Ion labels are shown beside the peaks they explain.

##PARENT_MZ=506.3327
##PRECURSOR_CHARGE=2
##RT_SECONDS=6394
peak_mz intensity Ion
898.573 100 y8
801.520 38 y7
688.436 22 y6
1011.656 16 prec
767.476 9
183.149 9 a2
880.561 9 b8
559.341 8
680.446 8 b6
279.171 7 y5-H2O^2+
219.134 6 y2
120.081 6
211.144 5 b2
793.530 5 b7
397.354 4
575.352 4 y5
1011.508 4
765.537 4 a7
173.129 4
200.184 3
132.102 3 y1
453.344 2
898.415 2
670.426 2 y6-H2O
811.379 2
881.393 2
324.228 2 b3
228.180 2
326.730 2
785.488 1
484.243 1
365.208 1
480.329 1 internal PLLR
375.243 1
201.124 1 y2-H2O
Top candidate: LPLLRSLSL
P(correct): 0.95
Calculated monoisotopic mass: 1010.6488 Da | Intensity explained: 82% | Bonds covered: 7 of 8 | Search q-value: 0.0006 | Taxon: Homo sapiens | Observed mass: 1010.651 Da | Order not fixed by the main ion series: R5-S6

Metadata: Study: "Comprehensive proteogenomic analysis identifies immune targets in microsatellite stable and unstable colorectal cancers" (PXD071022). Sample: Homo sapiens. Experimental condition: material: primary tumor tissue (colon); clinical group: colorectal adenocarcinoma; extract: HLA class I peptides (W6/32 immunoprecipitation). No protease digestion was performed before the peptides were measured. Spectra from Orbitrap Ascend.